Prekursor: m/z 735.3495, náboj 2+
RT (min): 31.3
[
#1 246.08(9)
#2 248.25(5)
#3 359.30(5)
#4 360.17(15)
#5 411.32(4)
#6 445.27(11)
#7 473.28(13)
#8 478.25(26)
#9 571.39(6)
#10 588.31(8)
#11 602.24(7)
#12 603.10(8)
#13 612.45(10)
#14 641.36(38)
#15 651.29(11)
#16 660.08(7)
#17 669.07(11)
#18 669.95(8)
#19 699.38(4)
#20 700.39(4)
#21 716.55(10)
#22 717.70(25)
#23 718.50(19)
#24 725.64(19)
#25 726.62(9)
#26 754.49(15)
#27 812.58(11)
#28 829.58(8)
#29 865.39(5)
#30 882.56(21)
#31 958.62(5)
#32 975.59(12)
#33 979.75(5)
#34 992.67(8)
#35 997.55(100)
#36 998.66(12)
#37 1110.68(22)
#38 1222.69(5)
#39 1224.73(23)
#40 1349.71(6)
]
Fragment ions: 248.25 y2, 478.25 y4, 641.36 y5, 754.49 y6, 882.56 y7, 997.55 y8, 1110.68 y9, 1224.73 y10, 246.08 b2, 360.17 b3, 473.28 b4, 588.31 b5, 716.55 b6, 829.58 b7, 992.67 b8, 1222.69 b10, 359.30 y3-H2O, 865.39 y7-NH3, 571.39 b5-NH3, 699.38 b6-NH3, 975.59 b8-NH3, 445.27 a4, 998.66 y8 M+1
Peptide: MNNIDQLYTETK [confident, 99%]
Elemental formula: C62H100N16O23S
Mass error: -1.6 ppm
Matched intensity: 69%
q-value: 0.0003
Source protein: Flagellar protein FliT (fliT, P39740)
Protein's organism: Bacillus subtilis
Neutral mass: 1468.684 Da
Order taken from the database: M1-N2, T9-E10, T11-K12

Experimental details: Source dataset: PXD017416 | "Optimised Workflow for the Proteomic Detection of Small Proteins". Origin (species): Bacillus subtilis subsp. subtilis str. 168. Sample conditions: strain: 168 trp+; material: cells (intracellular proteins); extract: Arg-C digest; method: LTQ Orbitrap Elite, CID. Fragmentation was done with CID. Fragment masses are of low resolution, good to about 0.5 m/z.